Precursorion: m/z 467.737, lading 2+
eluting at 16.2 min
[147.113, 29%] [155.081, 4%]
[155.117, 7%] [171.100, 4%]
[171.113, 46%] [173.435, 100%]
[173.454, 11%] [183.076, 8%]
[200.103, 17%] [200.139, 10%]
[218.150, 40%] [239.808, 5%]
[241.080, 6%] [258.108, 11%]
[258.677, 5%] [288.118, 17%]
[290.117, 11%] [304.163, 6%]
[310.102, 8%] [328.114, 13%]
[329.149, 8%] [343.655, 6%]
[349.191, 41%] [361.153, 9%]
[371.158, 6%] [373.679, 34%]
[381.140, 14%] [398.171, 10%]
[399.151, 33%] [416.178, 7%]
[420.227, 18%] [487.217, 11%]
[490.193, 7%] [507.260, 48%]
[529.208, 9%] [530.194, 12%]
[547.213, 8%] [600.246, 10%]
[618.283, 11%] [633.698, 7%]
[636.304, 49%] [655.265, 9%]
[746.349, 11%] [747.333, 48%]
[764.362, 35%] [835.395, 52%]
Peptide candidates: {"VAQESAMAK": 0.99}
Theoretical neutral mass: 933.4590 Da
Share of listed intensity explained: 62%
Bonds covered: 8 of 8
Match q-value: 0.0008
Protein match: Acyl-CoA dehydrogenase, short-chain specific (acdB, Q188I5)
Species: Clostridioides difficile
Order not shown by the fragments: none
Identified fragments: 147.113 -> y1, 171.113 -> b2, 200.103 -> internal-AQ, 200.139 -> y2-H2O, 218.150 -> y2, 258.108 -> internal-QE, 288.118 -> internal-ESA, 290.117 -> internal-SAM, 329.149 -> internal-AQE, 349.191 -> y3, 361.153 -> internal-SAMA, 373.679 -> y7-H2O²⁺, 416.178 -> internal-AQES, 420.227 -> y4, 507.260 -> y5, 636.304 -> y6, 746.349 -> y7-H2O, 747.333 -> y7-NH3, 764.362 -> y7, 835.395 -> y8

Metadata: In terms of species, the sample is from Clostridioides difficile 630. Proteins were proteolysed with trypsin. Instrument: Orbitrap Fusion, HCD.